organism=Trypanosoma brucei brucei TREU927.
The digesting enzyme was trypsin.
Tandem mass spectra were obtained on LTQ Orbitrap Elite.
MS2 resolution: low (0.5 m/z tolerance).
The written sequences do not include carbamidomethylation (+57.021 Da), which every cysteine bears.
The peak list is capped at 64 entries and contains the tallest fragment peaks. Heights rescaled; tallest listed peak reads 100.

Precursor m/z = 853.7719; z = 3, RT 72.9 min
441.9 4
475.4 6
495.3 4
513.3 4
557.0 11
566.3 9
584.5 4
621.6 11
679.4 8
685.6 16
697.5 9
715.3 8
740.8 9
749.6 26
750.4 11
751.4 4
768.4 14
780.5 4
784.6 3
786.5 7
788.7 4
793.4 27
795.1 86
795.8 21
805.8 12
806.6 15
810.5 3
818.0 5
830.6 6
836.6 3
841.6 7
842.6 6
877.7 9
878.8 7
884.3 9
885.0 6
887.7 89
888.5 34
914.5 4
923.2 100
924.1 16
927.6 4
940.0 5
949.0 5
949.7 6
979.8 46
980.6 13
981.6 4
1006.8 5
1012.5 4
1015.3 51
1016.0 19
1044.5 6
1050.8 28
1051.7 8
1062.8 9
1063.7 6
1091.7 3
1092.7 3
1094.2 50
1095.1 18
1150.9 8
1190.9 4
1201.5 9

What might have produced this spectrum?
ASTLSAALAYLQQEYRPYVVCR [very strong]

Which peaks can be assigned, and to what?
793.4 y6, 557.0 y8++, 621.6 y9++, 685.6 y10++, 749.6 y11++, 887.7 y13++, 923.2 y14++, 979.8 y15++, 1015.3 y16++, 1050.8 y17++, 1094.2 y18++, 1150.9 y19++, 1201.5 y20++, 715.3 b8, 786.5 b9, 884.3 b16++, 679.4 y5-NH3, 513.3 b6-H2O, 697.5 b8-H2O, 768.4 b9-H2O, 805.8 y12++ or b15++

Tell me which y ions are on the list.
y6, y8, y9, y10, y11, y13, y14, y15, y16, y17, y18, y19 and y20.

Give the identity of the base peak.
m/z 923.2 is labelled y14++, which refers to the last 14 residues (AYLQQEYRPYVVCR), charge 2+.

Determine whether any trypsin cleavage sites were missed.
Missed sites: 0.